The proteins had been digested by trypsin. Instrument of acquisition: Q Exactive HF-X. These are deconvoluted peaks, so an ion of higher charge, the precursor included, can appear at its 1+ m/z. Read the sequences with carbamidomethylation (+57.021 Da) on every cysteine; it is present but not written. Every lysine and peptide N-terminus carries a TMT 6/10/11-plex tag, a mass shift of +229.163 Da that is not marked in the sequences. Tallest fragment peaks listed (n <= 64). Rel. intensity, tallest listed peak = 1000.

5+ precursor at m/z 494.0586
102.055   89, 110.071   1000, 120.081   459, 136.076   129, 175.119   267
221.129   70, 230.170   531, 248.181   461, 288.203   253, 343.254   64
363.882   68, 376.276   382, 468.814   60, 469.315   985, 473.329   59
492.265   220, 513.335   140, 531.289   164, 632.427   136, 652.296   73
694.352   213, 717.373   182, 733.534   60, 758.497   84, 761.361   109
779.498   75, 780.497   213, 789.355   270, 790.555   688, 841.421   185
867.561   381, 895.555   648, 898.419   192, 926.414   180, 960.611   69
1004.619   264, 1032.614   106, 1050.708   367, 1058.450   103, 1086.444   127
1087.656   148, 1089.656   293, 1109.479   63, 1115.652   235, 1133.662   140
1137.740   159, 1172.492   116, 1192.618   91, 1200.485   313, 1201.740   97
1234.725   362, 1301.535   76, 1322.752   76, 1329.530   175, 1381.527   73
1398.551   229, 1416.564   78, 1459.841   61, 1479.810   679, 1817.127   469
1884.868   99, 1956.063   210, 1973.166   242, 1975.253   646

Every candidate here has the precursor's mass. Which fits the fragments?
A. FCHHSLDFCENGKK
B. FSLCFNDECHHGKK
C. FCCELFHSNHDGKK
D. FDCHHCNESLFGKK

(D)

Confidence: near certain
Peaks accounted for: 110.071 Imm-H, 469.315 y4 2+, 790.555 y3, 230.170 whole tag, 120.081 Imm-F, 376.276 y1, 1050.708 y5, 1200.485 b7, 789.355 b4, 1398.551 b9-H2O, 492.265 b2, 898.419 a5, 926.414 b5, 1329.530 b8, 1137.740 y6, 1086.444 b6, 1172.492 a7, 761.361 a4, 1058.450 a6, 102.055 Imm-E, 1416.564 b9, 1301.535 a8, 652.296 b3, 733.534 y2